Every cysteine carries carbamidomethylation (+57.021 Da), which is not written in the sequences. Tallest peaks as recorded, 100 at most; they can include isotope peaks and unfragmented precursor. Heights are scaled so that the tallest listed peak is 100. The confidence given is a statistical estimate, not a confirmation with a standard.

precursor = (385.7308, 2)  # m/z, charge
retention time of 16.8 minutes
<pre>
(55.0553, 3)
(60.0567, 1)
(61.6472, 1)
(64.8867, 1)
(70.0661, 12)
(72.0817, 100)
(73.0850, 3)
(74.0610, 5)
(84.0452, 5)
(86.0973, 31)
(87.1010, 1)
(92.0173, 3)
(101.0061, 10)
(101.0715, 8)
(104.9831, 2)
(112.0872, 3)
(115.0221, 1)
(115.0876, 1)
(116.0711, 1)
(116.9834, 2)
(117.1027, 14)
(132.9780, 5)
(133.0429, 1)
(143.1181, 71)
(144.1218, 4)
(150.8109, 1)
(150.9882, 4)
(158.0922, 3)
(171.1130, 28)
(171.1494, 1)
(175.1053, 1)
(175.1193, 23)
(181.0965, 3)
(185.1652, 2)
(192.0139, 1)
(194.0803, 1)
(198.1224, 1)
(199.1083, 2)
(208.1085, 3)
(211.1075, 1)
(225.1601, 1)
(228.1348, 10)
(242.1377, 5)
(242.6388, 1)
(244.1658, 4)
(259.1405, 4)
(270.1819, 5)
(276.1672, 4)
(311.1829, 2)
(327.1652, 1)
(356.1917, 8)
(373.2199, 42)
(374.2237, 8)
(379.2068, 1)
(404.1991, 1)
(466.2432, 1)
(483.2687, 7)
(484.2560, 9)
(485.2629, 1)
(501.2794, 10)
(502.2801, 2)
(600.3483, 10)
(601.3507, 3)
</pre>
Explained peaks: 70.0661 (immonium P), 72.0817 (immonium V), 73.0850 (immonium V isotope), 74.0610 (immonium T), 84.0452 (immonium Q-NH3), 86.0973 (immonium L/I), 87.1010 (immonium L/I isotope), 101.0715 (immonium Q), 112.0872 (immonium R-NH3), 143.1181 (a(2)+), 144.1218 (a(2)+ isotope), 158.0922 (y(1)-NH3+), 171.1130 (b(2)+), 175.1193 (y(1)+), 181.0965 (internal PT-H2O), 199.1083 (internal PT), 228.1348 (internal VQ), 242.1377 (y(4)-H2O++), 242.6388 (y(4)-H2O++ isotope), 259.1405 (y(2)-NH3+), 270.1819 (b(3)+), 276.1672 (y(2)+), 327.1652 (internal QPT), 356.1917 (y(3)-NH3+), 373.2199 (y(3)+), 374.2237 (y(3)+ isotope), 483.2687 (y(4)-H2O+), 484.2560 (y(4)-NH3+), 485.2629 (y(4)-NH3+ isotope), 501.2794 (y(4)+), 502.2801 (y(4)+ isotope), 600.3483 (y(5)+), 601.3507 (y(5)+ isotope)
ID: GLVQPTR 0.99
Modifications: none
Formula: C33H59N11O10
Calculated mass: 769.4446 Da
Precursor mass error: +3.1 ppm
Intensity explained: 85%
Bond coverage: 5 of 6
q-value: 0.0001
Protein match: Glutathione S-transferase class-mu 26 kDa isozyme (P08515)
Protein positions: 12-18
Taxon: Schistosoma japonicum
Measured neutral mass: 769.447 Da

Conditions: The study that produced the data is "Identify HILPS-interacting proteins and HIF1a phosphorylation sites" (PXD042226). The sample originates from Homo sapiens. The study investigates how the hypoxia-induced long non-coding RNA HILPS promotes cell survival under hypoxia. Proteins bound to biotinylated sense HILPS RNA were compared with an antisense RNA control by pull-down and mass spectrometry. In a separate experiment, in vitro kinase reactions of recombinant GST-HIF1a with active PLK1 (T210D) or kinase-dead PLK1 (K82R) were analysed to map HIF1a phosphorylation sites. Sample conditions: material: in vitro kinase reaction (recombinant GST-HIF1a); treatment: kinase: PLK1 K82R (kinase-dead control). Cleaved with trypsin. The mass spectrometer used was Q Exactive, with HCD as the fragmentation method.